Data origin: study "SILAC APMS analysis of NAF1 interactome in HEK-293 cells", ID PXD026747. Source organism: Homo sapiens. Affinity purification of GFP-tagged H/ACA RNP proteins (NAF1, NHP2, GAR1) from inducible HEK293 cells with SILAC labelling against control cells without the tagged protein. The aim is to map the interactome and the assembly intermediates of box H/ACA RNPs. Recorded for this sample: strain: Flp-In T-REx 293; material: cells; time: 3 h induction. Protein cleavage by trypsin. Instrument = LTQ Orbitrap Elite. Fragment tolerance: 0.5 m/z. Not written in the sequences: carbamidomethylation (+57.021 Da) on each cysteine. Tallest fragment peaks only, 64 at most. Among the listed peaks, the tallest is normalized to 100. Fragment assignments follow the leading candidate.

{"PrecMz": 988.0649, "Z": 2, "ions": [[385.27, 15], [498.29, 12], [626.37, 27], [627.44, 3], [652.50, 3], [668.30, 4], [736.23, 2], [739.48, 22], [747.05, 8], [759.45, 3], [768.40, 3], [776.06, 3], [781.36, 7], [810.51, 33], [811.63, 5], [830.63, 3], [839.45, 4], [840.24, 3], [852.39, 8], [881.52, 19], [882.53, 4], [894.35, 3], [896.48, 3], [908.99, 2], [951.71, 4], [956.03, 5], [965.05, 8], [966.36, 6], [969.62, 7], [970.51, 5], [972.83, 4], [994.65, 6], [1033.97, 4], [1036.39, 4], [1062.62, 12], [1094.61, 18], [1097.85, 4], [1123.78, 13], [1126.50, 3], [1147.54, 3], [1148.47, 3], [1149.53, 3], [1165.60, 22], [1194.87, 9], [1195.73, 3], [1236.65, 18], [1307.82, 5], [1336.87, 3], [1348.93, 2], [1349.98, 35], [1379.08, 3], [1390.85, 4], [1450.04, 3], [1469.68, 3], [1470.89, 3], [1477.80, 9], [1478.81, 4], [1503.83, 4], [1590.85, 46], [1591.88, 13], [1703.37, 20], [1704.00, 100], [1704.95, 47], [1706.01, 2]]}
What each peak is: [(385.27, "y3 +HTK"), (498.29, "y4 +I"), (626.37, "y5 +Q"), (739.48, "y6 +L"), (852.39, "y7 +I"), (1094.61, "y9 +LE"), (1307.82, "y11 +GR"), (668.30, "b7"), (881.52, "b9 +GR"), (994.65, "b10 +L"), (1123.78, "b11 +E"), (1236.65, "b12 +I"), (1477.80, "b14 +LQ"), (1590.85, "b15 +I"), (1390.85, "y12-H2O"), (627.44, "y5+i"), (882.53, "b9+i"), (1478.81, "b14+i"), (1591.88, "b15+i")]
ID: IGIPDATGRLEILQIHTK, 75%
Precursor neutral mass: 1974.115 Da